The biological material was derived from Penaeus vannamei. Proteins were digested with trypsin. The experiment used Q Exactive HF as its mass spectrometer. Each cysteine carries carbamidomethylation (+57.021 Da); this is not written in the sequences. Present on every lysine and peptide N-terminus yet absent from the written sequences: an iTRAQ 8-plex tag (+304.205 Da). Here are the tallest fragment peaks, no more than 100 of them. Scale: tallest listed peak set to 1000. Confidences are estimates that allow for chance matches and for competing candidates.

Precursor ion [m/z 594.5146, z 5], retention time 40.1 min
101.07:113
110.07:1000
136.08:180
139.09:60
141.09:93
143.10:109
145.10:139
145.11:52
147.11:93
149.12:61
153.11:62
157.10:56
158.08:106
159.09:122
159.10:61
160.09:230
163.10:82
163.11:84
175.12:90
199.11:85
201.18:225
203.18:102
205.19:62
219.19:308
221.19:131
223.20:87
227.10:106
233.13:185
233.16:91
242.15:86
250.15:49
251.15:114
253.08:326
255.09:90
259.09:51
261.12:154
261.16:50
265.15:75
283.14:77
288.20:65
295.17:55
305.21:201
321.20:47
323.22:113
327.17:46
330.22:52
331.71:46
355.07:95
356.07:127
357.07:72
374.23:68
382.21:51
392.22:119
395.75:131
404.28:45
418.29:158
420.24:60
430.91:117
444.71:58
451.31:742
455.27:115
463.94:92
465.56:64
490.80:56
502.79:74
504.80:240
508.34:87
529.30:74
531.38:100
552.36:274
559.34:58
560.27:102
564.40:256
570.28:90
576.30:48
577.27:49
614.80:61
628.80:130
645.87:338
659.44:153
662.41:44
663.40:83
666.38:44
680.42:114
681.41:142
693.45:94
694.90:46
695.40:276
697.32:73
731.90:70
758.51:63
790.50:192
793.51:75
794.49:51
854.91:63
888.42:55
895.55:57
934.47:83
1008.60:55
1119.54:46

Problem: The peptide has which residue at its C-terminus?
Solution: Lysine (K).

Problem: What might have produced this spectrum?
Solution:
1) SHFGQEEHHIMAVFSHPEIK, probability 0.99

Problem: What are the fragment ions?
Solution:
m/z 101.07: Imm-Q
m/z 110.07: Imm-H
m/z 265.15: b2++
m/z 395.75: y4++
m/z 451.31: y1
m/z 455.27: y5-H2O++
m/z 529.30: b2
m/z 560.27: b7++
m/z 564.40: y2
m/z 570.28: b12+++
m/z 628.80: b8++
m/z 666.38: y9++
m/z 693.45: y3
m/z 697.32: b9++
m/z 731.90: y10++
m/z 790.50: y4
m/z 854.91: b12++
m/z 1119.54: b7

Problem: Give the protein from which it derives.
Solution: Uncharacterized protein (C7M84_009023, A0A3R7M5J9), residues 202 to 221.

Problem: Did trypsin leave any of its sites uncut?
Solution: Missed cleavages: none.

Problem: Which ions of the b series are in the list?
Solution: b2, b7, b8, b9 and b12.